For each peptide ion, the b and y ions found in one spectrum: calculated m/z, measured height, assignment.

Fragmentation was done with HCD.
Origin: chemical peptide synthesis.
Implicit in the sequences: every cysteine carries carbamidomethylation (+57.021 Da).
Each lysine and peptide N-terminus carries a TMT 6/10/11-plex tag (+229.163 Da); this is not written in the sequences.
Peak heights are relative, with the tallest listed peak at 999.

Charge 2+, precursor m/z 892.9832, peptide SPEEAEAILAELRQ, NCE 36
- (147.08,70) [y1]
- (303.18,60) [y2]
- (317.20,999) [b1]
- (416.26,569) [y3]
- (543.30,160) [b3]
- (545.30,50) [y4]
- (616.34,100) [y5]
- (672.34,210) [b4]
- (729.43,140) [y6]
- (734.89,20) [y13++]
- (743.38,120) [b5]
- (819.95,190) [b13++]
- (842.51,80) [y7]
- (872.42,200) [b6]
- (913.55,200) [y8]
- (943.46,340) [b7]
- (1042.59,80) [y9]
- (1056.54,240) [b8]
- (1113.63,160) [y10]
- (1169.63,110) [b9]
- (1240.66,70) [b10]
- (1242.67,120) [y11]
- (1369.70,80) [b11]
- (1371.71,40) [y12]
- (1468.76,410) [y13]
- (1482.79,10) [b12]

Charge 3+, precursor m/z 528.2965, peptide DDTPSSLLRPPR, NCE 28
- (175.12,290) [y1]
- (185.12,40) [y3++]
- (272.17,40) [y2]
- (319.71,50) [y5++]
- (345.20,120) [b1]
- (369.22,579) [y3]
- (419.77,50) [y7++]
- (460.22,619) [b2]
- (463.28,40) [y8++]
- (511.81,220) [y9++]
- (525.33,30) [y4]
- (561.27,639) [b3]
- (562.33,999) [y10++]
- (607.83,420) [b9++]
- (619.85,330) [y11++]
- (638.41,50) [y5]
- (656.36,20) [b10++]
- (704.89,150) [b11++]
- (745.36,140) [b5]
- (832.39,340) [b6]
- (838.53,20) [y7]
- (925.56,30) [y8]
- (945.47,190) [b7]
- (1022.61,40) [y9]
- (1058.56,60) [b8]

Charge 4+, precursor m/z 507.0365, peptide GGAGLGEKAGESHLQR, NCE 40
- (175.12,180) [y1]
- (277.16,140) [y4++]
- (287.19,30) [b1]
- (303.18,140) [y2]
- (320.68,80) [y5++]
- (344.21,100) [b2]
- (413.71,20) [y7++]
- (415.25,220) [b3]
- (416.26,370) [y3]
- (449.23,20) [y8++]
- (472.27,999) [b4]
- (480.93,20) [y11+++]
- (537.29,10) [b13+++]
- (553.32,140) [y4]
- (564.84,210) [b8++]
- (585.36,150) [b5]
- (600.36,70) [b9++]
- (627.86,110) [y9++]
- (628.87,130) [b10++]
- (640.35,200) [y5]
- (642.38,170) [b6]
- (692.38,50) [y10++]
- (693.39,170) [b11++]
- (720.89,260) [y11++]
- (736.91,80) [b12++]
- (769.40,60) [y6]
- (771.42,70) [b7]
- (777.43,20) [y12++]
- (805.94,20) [y13++]
- (826.42,160) [y7]
- (897.45,120) [y8]

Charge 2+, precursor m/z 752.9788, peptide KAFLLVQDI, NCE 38
- (132.10,60) [y1]
- (247.13,40) [y2]
- (375.19,30) [y3]
- (459.81,789) [b4++]
- (516.35,999) [b5++]
- (565.89,400) [b6++]
- (587.43,60) [b1]
- (629.92,130) [b7++]
- (658.47,40) [b2]
- (687.43,340) [b8++]
- (805.53,150) [b3]
- (918.62,220) [b4]
- (1031.70,180) [b5]
- (1130.77,80) [b6]

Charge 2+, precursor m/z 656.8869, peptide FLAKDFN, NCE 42
- (133.06,60) [y1]
- (377.24,999) [b1]
- (459.81,90) [b4++]
- (490.32,789) [b2]
- (517.33,939) [b5++]
- (561.36,529) [b3]
- (590.86,120) [b6++]
- (752.41,160) [y4]
- (823.45,250) [y5]
- (936.54,180) [y6]

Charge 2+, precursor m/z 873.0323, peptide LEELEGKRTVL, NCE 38
- (231.17,120) [y2]
- (343.25,969) [b1]
- (451.80,420) [y6++]
- (472.30,759) [b2]
- (488.32,140) [y4]
- (516.32,100) [y7++]
- (572.87,350) [y8++]
- (601.34,909) [b3]
- (629.38,140) [b7++]
- (637.39,310) [y9++]
- (701.91,120) [y10++]
- (707.43,579) [b8++]
- (714.42,360) [b4]
- (757.95,310) [b9++]
- (807.48,569) [b10++]
- (843.47,769) [b5]
- (845.58,70) [y5]
- (900.49,110) [b6]
- (902.60,999) [y6]
- (1031.64,260) [y7]
- (1144.73,440) [y8]
- (1257.75,110) [b7]
- (1273.77,350) [y9]
- (1402.81,480) [y10]

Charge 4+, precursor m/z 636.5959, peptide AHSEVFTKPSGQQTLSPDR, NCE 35
- (175.12,350) [y1]
- (194.10,20) [y3++]
- (219.64,200) [b2++]
- (237.62,10) [y4++]
- (263.15,280) [b3++]
- (290.15,20) [y2]
- (301.21,180) [b1]
- (327.67,999) [b4++]
- (377.21,539) [b5++]
- (387.20,290) [y3]
- (438.27,350) [b2]
- (450.74,60) [b6++]
- (453.60,40) [b8+++]
- (474.23,529) [y4]
- (501.27,10) [b7++]
- (525.30,140) [b3]
- (533.97,20) [b11+++]
- (587.31,410) [y5]
- (593.30,40) [y11++]
- (619.34,20) [b13+++]
- (654.34,490) [b4]
- (679.90,749) [b8++]
- (688.36,500) [y6]
- (728.42,10) [b9++]
- (753.41,260) [b5]
- (771.93,200) [y12++]
- (800.45,130) [b11++]
- (816.42,210) [y7]
- (822.45,290) [y13++]
- (864.48,210) [b12++]
- (895.98,300) [y14++]
- (900.48,60) [b6]
- (928.51,60) [b13++]
- (944.48,30) [y8]
- (945.52,110) [y15++]
- (979.03,20) [b14++]
- (1001.50,110) [y9]
- (1088.53,70) [y10]
- (1185.59,410) [y11]

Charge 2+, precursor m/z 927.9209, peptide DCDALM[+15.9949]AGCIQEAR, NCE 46
- (175.12,450) [y1]
- (246.16,410) [y2]
- (345.20,370) [b1]
- (375.20,50) [y3]
- (503.26,60) [y4]
- (505.23,110) [b2]
- (616.34,60) [y5]
- (620.25,999) [b3]
- (691.29,460) [b4]
- (776.37,130) [y6]
- (804.38,240) [b5]
- (833.39,40) [y7]
- (904.43,70) [y8]
- (951.41,10) [b6]

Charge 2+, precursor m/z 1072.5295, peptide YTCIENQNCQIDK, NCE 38
- (376.28,999) [y1]
- (393.23,390) [b1]
- (491.30,330) [y2]
- (494.28,220) [b2]
- (604.39,160) [y3]
- (654.31,410) [b3]
- (732.45,90) [y4]
- (767.40,180) [b4]
- (892.48,90) [y5]
- (896.44,220) [b5]
- (1006.52,110) [y6]
- (1010.48,110) [b6]
- (1134.58,40) [y7]
- (1138.54,70) [b7]
- (1248.62,60) [y8]
- (1252.58,40) [b8]
- (1377.66,40) [y9]
- (1412.61,20) [b9]
- (1490.75,10) [y10]
- (1540.67,20) [b10]
- (1650.78,10) [y11]
- (1768.78,10) [b12]

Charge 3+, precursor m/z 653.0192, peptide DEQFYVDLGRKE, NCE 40
- (345.20,180) [b1]
- (359.72,20) [y4++]
- (416.27,999) [y5++]
- (473.78,40) [y6++]
- (474.24,170) [b2]
- (505.32,130) [y2]
- (602.30,400) [b3]
- (604.85,40) [y8++]
- (678.38,70) [y9++]
- (718.44,50) [y4]
- (742.41,50) [y10++]
- (749.37,380) [b4]
- (806.93,90) [y11++]
- (831.52,80) [y5]
- (912.43,160) [b5]
- (946.55,30) [y6]
- (1011.50,30) [b6]
- (1126.53,210) [b7]

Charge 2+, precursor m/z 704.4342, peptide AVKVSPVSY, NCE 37
- (182.08,50) [y1]
- (269.11,100) [y2]
- (301.21,240) [b1]
- (400.28,180) [b2]
- (428.80,320) [b4++]
- (465.23,70) [y4]
- (472.32,999) [b5++]
- (520.85,110) [b6++]
- (552.27,30) [y5]
- (570.38,519) [b7++]
- (613.90,240) [b8++]
- (757.53,250) [b3]
- (856.60,140) [b4]
- (943.63,210) [b5]
- (1008.59,70) [y7]
- (1107.66,70) [y8]
- (1139.76,30) [b7]

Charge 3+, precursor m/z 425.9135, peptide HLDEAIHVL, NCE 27
- (132.10,138) [y1]
- (184.12,115) [b1++]
- (231.17,299) [y2]
- (240.66,46) [b2++]
- (241.16,34) [y4++]
- (298.17,907) [b3++]
- (362.70,356) [b4++]
- (367.23,999) [b1]
- (368.23,367) [y3]
- (398.21,941) [b5++]
- (398.71,184) [y7++]
- (454.76,230) [b6++]
- (455.26,80) [y8++]
- (480.31,103) [b2]
- (481.31,69) [y4]
- (523.29,850) [b7++]
- (552.35,80) [y5]
- (595.34,138) [b3]
- (681.39,115) [y6]
- (724.38,69) [b4]
- (795.42,585) [b5]
- (796.42,390) [y7]
- (908.50,781) [b6]
- (909.50,287) [y8]